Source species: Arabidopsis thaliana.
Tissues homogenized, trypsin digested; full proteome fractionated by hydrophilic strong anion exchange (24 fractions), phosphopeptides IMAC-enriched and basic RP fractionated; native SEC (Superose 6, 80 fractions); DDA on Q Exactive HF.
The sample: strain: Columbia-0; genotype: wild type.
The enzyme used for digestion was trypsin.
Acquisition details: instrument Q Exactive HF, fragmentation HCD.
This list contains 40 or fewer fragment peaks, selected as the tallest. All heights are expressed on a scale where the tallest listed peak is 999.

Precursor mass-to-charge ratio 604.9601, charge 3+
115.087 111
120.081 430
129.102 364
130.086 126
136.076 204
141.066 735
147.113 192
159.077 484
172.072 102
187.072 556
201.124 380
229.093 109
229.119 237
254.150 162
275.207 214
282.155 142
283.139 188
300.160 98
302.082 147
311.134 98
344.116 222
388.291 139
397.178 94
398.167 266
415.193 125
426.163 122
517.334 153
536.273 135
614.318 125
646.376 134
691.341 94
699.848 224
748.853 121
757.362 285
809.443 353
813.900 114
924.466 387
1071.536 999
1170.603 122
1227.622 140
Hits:
#1 ADLDGNGVFDYEELKK (prob. 99%)
Modified residues: none
Elemental formula: C80H121N19O29
Calculated monoisotopic mass: 1811.8578 Da
Mass error: +0.4 ppm
Explained intensity: 75%
Stretches of unproven order: A1-D2, G5-N6
Ion assignments: [(1071.536, "y8"), (187.072, "b2"), (159.077, "a2"), (120.081, "immonium F"), (924.466, "y7"), (201.124, "internal DL-CO"), (129.102, "y1-H2O"), (809.443, "y6"), (757.362, "y13 2+"), (229.119, "internal DL"), (699.848, "y12 2+"), (275.207, "y2"), (136.076, "immonium Y"), (147.113, "y1"), (517.334, "y4"), (1227.622, "y10"), (388.291, "y3"), (536.273, "y8 2+"), (646.376, "y5"), (130.086, "y1-NH3"), (614.318, "y10 2+"), (426.163, "internal FDY"), (1170.603, "y9"), (748.853, "y13-NH3 2+"), (813.900, "y14 2+"), (229.093, "internal GNG"), (172.072, "internal GN"), (691.341, "y12-NH3 2+")]